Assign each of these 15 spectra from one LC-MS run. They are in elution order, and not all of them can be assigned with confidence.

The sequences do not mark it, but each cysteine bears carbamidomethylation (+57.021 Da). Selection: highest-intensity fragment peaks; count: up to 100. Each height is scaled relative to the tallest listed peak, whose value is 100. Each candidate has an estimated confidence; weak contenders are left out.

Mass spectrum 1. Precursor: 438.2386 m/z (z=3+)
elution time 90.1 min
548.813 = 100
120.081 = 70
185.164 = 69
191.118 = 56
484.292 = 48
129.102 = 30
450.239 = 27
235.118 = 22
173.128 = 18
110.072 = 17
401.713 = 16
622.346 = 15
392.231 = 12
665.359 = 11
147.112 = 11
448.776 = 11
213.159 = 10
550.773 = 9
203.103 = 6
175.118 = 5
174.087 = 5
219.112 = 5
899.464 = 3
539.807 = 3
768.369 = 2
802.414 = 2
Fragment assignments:
  147.112 y1
  665.359 y6
  802.414 y7
  401.713 y7++
  899.464 y8
  450.239 y8++
  550.773 y10++
  213.159 b2
  129.102 y1-H2O
  185.164 a2
  235.118 PH internal
  110.072 imm H
  120.081 imm F
Suggested sequence: LVNSPHFGLSNK [90%]
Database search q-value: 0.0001

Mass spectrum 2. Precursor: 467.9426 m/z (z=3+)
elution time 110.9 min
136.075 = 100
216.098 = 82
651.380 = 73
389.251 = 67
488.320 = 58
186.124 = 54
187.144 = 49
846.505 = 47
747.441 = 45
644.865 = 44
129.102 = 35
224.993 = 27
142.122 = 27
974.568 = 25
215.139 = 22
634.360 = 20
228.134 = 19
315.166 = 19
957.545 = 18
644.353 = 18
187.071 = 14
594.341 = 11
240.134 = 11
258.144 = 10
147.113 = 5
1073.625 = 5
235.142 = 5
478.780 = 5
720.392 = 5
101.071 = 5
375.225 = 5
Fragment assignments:
  147.113 y1
  375.225 y3
  634.360 y5
  747.441 y6
  846.505 y7
  974.568 y8
  1073.625 y9
  594.341 y10++
  644.865 y11++
  215.139 b2
  129.102 y1-H2O
  258.144 y2-H2O
  957.545 y8-NH3
  478.780 y8-H2O++
  187.144 a2
  315.166 TNV internal
  101.071 imm Q
Suggested sequence: ITNVQVIMKVEK [99%]
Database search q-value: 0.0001

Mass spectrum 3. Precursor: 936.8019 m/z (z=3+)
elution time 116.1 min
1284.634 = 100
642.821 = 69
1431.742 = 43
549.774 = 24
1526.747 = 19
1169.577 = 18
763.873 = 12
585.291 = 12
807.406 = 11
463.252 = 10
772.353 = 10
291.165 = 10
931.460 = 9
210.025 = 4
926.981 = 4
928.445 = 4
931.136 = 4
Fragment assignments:
  291.165 y3
  463.252 y5
  807.406 y8
  1284.634 y13
  642.821 y13++
  1526.747 y16
  763.873 y16++
  928.445 b9
  549.774 b11++
  1169.577 b12
  585.291 b12++
  931.136 precursor-NH3+++
Suggested sequence: LNDGKDVADVAALGGQPATAHCAITASGK [90%]
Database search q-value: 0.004

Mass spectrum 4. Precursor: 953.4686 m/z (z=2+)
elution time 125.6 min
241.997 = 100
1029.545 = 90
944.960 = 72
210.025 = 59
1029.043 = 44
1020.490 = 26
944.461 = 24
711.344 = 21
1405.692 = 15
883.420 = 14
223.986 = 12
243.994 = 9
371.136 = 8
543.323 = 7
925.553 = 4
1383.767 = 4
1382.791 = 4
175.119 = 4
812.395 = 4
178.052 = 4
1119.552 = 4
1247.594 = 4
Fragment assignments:
  175.119 y1
  711.344 y5
  812.395 y6
  883.420 y7
  1020.490 y8
  1119.552 y9
  1247.594 y10
  1405.692 y12
  371.136 b3-NH3
  944.461 precursor-H2O++
  944.960 precursor-NH3++
Suggested sequence: QQMLSAQVHATPFYER [99%]
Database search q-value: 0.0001

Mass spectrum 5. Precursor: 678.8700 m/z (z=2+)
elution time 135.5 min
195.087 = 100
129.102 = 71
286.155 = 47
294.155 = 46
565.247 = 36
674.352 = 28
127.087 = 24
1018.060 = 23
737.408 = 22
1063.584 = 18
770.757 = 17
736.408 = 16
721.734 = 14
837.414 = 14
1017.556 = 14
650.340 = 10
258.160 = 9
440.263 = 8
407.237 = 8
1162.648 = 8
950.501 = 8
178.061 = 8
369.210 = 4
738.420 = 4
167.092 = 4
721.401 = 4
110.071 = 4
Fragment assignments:
  674.352 y6
  837.414 y7
  950.501 y8
  1063.584 y9
  1162.648 y10
  195.087 b2
  294.155 b3
  407.237 b4
  129.102 y1-H2O
  167.092 a2
  110.071 imm H
Suggested sequence: GHVLLYPEGMIK [90%]
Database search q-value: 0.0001

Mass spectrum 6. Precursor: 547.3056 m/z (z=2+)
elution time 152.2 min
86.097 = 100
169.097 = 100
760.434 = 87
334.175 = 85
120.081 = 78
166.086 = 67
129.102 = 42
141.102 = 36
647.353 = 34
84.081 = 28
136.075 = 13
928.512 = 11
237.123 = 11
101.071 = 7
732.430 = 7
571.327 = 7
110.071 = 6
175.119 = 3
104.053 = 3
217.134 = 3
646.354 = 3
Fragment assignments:
  166.086 y1
  237.123 y2
  334.175 y3
  647.353 b6
  760.434 b7
  141.102 PA-CO internal
  169.097 PA internal
  84.081 imm K-NH3
  86.097 imm L/I
  101.071 imm Q
  120.081 imm F
  136.075 imm Y
Suggested sequence: KYQGAVLPAF [90%]
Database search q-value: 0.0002

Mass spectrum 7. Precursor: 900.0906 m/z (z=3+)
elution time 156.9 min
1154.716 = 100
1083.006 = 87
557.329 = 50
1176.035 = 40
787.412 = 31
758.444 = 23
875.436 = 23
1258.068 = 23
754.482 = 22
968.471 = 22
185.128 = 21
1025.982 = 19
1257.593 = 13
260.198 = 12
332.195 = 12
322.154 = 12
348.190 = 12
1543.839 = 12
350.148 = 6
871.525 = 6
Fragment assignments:
  260.198 y2
  557.329 y5
  875.436 y15++
  968.471 y17++
  1025.982 y18++
  1083.006 y19++
  1176.035 y20++
  1257.593 y21++
  185.128 b2
  348.190 b3
  322.154 YW-CO internal
  350.148 YW internal
Suggested sequence: AIYWNDADQGTSYREEEIPAELK [90%]
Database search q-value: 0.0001

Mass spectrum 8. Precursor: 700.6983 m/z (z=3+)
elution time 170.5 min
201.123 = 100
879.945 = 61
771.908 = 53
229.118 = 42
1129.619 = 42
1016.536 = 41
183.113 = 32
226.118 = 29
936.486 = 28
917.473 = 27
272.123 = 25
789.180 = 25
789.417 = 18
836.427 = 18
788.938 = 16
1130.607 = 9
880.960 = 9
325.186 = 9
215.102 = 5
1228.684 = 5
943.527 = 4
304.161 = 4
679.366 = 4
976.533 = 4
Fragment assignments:
  304.161 y2
  917.473 y7
  1016.536 y8
  1129.619 y9
  1228.684 y10
  679.366 y11++
  771.908 y13++
  836.427 y14++
  879.945 y15++
  936.486 y16++
  229.118 b2
  201.123 a2
Suggested sequence: EVLSEGQEVIVQVEKEER [99%]
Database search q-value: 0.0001

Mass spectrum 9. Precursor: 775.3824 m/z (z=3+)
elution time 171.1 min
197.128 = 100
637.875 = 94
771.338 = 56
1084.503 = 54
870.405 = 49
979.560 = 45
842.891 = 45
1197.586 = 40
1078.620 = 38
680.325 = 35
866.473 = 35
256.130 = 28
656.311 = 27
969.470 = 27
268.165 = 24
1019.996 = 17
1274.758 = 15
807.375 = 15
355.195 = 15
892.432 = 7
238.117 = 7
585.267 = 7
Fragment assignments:
  585.267 y5
  656.311 y6
  771.338 y7
  870.405 y8
  969.470 y9
  1084.503 y10
  1197.586 y11
  807.375 y15++
  842.891 y16++
  892.432 y17++
  1019.996 y20++
  680.325 y20+++
  197.128 b2-H2O
  268.165 b3-H2O
  238.117 APS-H2O internal
  256.130 APS internal
  355.195 PSAV internal
Suggested sequence: LTAPSAVASDDVLDVVDAHEGSR [99%]
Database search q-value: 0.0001

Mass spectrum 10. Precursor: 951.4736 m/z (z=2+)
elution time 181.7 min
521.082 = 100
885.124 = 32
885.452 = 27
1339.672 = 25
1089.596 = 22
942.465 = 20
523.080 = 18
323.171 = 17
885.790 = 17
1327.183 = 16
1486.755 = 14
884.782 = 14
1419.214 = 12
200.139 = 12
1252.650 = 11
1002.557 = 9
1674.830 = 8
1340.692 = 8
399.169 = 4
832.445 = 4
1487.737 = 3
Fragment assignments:
  832.445 y7
  1002.557 y9
  1089.596 y10
  1252.650 y11
  1339.672 y12
  1486.755 y13
  1674.830 y15
  399.169 b4-NH3
  200.139 a2
  942.465 precursor-H2O++
Suggested sequence: QVGMFSYSGLTVEQVTR [90%]
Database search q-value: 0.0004

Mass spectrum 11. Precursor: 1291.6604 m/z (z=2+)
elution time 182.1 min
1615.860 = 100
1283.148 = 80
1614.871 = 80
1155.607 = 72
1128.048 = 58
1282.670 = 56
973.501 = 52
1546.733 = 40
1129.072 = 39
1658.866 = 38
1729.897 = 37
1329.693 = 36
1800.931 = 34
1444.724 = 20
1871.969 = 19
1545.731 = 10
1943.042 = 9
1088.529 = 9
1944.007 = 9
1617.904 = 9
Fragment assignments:
  973.501 y11
  1088.529 y12
  1329.693 y14
  1444.724 y15
  1658.866 y17
  1729.897 y18
  1800.931 y19
  1871.969 y20
  1155.607 y25++
  1282.670 precursor-H2O++
  1283.148 precursor-NH3++
Suggested sequence: GNTPAQAAAAATLDKLDSAGGAAALEAR [90%]
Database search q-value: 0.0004

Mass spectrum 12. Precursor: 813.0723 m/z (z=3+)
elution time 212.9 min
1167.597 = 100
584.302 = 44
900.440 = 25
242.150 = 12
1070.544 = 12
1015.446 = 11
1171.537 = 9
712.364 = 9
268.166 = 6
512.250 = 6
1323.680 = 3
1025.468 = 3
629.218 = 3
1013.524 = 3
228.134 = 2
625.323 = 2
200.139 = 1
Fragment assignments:
  512.250 y4
  625.323 y5
  712.364 y6
  900.440 y8
  1013.524 y9
  1070.544 y10
  1167.597 y11
  584.302 y11++
  1323.680 y13
  242.150 b2
  1015.446 b9
  1171.537 b11
  228.134 AGV internal
  268.166 PGL internal
Suggested sequence: LQYGYDFAGVGVPGLSTSLSYSR [99%]
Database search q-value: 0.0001

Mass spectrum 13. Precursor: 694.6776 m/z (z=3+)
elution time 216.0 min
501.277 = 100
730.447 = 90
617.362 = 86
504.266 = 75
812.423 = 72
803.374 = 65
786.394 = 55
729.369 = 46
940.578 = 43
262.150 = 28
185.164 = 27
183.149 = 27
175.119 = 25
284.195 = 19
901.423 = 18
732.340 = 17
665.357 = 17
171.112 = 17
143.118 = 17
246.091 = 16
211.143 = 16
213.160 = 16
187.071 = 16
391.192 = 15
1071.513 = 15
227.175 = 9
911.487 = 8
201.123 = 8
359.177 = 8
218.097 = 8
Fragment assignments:
  665.357 y5
  911.487 y7
  1071.513 y8
  171.112 b2
  284.195 b3
  812.423 b8
  143.118 a2
Suggested sequence: GLLVEDQGAQCVFLEEFK [90%]
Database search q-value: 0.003

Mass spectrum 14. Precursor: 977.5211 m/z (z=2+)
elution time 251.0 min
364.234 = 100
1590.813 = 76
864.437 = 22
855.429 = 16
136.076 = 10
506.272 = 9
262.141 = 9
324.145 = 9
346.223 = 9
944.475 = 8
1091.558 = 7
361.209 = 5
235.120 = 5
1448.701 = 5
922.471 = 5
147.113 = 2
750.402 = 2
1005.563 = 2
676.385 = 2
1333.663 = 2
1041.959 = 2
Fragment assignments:
  147.113 y1
  262.141 y2
  361.209 y3
  750.402 y6
  1005.563 y9
  1590.813 y14
  864.437 y15++
  364.234 b3
  1091.558 b10
  855.429 y15-H2O++
  346.223 b3-H2O
  235.120 HP internal
Suggested sequence: LLHPMDEIAAIEFLVDK [99%]
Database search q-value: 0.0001

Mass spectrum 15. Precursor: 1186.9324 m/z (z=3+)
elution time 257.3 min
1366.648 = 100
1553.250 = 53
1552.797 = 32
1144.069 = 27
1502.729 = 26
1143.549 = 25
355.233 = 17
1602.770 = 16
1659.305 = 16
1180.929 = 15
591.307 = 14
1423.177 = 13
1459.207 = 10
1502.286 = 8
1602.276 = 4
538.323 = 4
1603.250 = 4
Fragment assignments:
  591.307 y4
  1459.207 y25++
  1502.729 y26++
  1553.250 y27++
  1602.770 y28++
  1659.305 y29++
  355.233 b3
  538.323 b5-NH3
  1180.929 precursor-H2O+++
Suggested sequence: QILVTSALPYANGSIHLGHM[Oxidation]LEYVQTDMWVR [60%]; alternatively something unlisted [40%]

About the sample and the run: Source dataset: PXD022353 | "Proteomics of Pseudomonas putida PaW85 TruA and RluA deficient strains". The sample was sourced from Pseudomonas putida KT2440. Proteolytic enzyme: trypsin. Measured on LTQ Orbitrap XL.